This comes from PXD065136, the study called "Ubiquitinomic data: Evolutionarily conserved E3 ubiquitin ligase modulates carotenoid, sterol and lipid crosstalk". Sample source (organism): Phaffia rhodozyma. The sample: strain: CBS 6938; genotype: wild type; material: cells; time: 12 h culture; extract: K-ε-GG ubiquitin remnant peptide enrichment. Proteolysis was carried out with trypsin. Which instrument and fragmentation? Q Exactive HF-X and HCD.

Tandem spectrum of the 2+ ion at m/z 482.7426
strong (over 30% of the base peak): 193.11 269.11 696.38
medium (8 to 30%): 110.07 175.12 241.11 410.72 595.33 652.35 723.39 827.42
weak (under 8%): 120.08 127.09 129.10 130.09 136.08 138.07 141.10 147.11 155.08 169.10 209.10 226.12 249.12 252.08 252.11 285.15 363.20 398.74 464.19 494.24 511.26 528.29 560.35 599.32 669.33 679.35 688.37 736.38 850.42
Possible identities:
* HMPAPQQR: 0.99
Formula: C40H65N15O11S
Intensity explained: 57%
Backbone bonds with an ion: 5 of 7
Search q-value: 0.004
From protein: Ribosome biogenesis protein ERB1 (ERB1, A0A0F7SWT5)
Species: Phaffia rhodozyma
Peptide ends: one end was not made by the enzyme
Stretches of unproven order: P5-Q7
Fragment matches: 110.07 immonium H | 141.10 PA-CO internal | 169.10 PA internal | 175.12 y1 | 226.12 PQ internal | 241.11 a2 | 269.11 b2 | 511.26 y4-NH3 | 528.29 y4 | 599.32 y5 | 679.35 y6-NH3 | 696.38 y6 | 827.42 y7